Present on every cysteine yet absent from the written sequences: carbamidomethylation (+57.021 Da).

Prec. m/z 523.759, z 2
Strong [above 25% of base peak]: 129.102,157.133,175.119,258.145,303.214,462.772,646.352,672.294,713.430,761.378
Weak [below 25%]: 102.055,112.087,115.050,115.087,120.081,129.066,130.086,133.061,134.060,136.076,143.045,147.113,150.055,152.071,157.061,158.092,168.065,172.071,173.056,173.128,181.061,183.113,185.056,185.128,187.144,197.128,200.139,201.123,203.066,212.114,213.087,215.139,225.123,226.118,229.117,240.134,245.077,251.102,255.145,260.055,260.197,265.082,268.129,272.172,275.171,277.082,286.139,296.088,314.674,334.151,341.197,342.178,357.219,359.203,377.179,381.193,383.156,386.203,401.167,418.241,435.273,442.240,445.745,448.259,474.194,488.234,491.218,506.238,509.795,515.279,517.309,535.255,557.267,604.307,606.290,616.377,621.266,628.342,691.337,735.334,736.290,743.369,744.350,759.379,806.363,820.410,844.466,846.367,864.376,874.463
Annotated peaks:
175.119 y1 +R
303.214 y2 +K
418.241 y3 +D
517.309 y4 +V
646.352 y5 +E
761.378 y6 +D
381.193 y6²⁺
874.463 y7 +I
173.056 b2 +(fo)-GS
286.139 b3 +I
401.167 b4 +D
158.092 y1-NH3
628.342 y5-H2O
314.674 y5-H2O²⁺
743.369 y6-H2O
744.350 y6-NH3
268.129 b3-H2O
383.156 b4-H2O
258.145 a3
102.055 imm E
112.087 imm R-NH3
Leading candidate: (fo)-GSIDEVDKR, 80% or another sequence or form, 20%
Precursor neutral mass: 1045.503 Da

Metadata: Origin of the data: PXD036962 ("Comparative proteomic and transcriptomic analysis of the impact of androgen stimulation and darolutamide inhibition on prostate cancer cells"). The sample under study is from Homo sapiens. Experimental condition: strain: VCaP; material: prostate cancer cell line. Protease for the digest: trypsin. Spectra were recorded on Q Exactive Plus using HCD fragmentation.